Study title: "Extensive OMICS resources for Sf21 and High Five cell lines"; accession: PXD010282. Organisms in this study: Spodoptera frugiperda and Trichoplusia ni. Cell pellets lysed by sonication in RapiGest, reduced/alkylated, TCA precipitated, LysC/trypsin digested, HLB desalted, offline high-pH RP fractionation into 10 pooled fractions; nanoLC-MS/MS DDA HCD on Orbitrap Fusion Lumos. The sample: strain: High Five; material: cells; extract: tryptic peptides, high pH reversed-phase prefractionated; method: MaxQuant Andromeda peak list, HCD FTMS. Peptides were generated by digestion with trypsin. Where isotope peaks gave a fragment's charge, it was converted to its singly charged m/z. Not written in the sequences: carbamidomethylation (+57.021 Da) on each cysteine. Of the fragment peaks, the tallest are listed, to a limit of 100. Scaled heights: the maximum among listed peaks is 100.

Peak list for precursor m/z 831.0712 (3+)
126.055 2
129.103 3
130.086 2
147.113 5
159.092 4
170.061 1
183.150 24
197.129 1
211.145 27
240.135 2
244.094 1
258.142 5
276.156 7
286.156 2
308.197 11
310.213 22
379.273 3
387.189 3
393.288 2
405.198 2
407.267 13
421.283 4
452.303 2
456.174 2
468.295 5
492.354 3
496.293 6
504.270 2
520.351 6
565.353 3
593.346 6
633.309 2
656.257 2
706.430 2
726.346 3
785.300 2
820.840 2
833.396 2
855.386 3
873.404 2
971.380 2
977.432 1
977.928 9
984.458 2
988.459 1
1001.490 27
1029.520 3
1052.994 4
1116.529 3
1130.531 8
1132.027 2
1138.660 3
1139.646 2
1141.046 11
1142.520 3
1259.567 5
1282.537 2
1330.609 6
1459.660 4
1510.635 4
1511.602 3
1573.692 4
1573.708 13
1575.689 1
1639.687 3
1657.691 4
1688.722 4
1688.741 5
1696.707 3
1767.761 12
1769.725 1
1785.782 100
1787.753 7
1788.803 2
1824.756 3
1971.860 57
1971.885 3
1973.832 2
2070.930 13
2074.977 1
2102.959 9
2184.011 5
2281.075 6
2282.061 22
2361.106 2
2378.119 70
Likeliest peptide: LPPLVWPDNEAEEPRDEVEEK
Certainty: 0.99
Also possible: none in contention
Monoisotopic mass: 2490.1914 Da
Precursor error: +0.1 ppm
Explained intensity: 79%
From protein: Malectin-B (LOC113506174, A0A7E5WVG6)
Residues the ladder does not order: P14-D16
Matched peaks: 129.10 = y1-H2O; 130.09 = y1-NH3; 147.11 = y1; 159.09 = Imm-W; 183.15 = a2; 211.15 = b2; 244.09 = int. NE; 258.14 = y2-H2O; 276.16 = y2; 286.16 = int. VW; 308.20 = b3; 310.21 = int. PLV; 387.19 = y3-H2O; 393.29 = a4; 405.20 = y3; 407.27 = int. PPLV; 421.28 = b4; 456.17 = int. PDNE; 492.35 = a5; 496.29 = int. PLVW; 504.27 = y4; 520.35 = b5; 593.35 = int. PPLVW; 633.31 = y5; 656.26 = int. PDNEAE; 706.43 = b6; 726.35 = int. PRDEVE; 977.43 = y16-H2O++; 977.93 = y16-NH3++; 984.46 = y8-NH3; 1001.49 = y8; 1130.53 = y9; 1132.03 = y19-H2O++; 1141.05 = y19++; 1259.57 = y10; 1330.61 = y11; 1459.66 = y12; 1573.69 = y13; 1688.72 = y14; 1767.76 = y15-H2O; 1785.78 = y15; 1971.86 = y16; 2070.93 = y17; 2184.01 = y18; 2281.08 = y19; 2361.11 = y20-NH3; 2378.12 = y20